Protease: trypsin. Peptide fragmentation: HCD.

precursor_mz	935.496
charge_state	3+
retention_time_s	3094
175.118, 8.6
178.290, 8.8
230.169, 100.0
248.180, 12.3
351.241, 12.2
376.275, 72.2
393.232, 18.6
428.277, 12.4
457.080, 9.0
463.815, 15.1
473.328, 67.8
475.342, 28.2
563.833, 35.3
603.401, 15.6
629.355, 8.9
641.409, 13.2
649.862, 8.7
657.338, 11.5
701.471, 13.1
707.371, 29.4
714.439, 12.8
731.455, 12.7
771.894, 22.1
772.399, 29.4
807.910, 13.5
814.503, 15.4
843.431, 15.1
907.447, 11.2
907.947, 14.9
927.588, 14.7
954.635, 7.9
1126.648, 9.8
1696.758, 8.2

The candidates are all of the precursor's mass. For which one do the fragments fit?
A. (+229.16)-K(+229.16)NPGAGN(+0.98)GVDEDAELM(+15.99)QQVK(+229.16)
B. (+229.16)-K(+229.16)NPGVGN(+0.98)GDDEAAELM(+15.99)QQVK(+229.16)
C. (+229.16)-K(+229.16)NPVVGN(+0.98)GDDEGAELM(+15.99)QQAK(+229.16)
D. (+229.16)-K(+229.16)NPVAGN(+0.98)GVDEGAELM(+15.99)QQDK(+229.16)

B
b and y ion matches: 8 for A, 13 for B, 3 for C and 3 for D.

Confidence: almost certain, 98%
Peak identities:
376.275	y1
475.342	y2
603.401	y3
731.455	y4
701.471	b2
351.241	b2++
428.277	b4++
1126.648	b7
563.833	b7++
649.862	b9++
707.371	b10++
771.894	b11++
907.447	b14++
714.439	y4-NH3
230.169	tag ion
772.399	b11++ isotope
907.947	b14++ isotope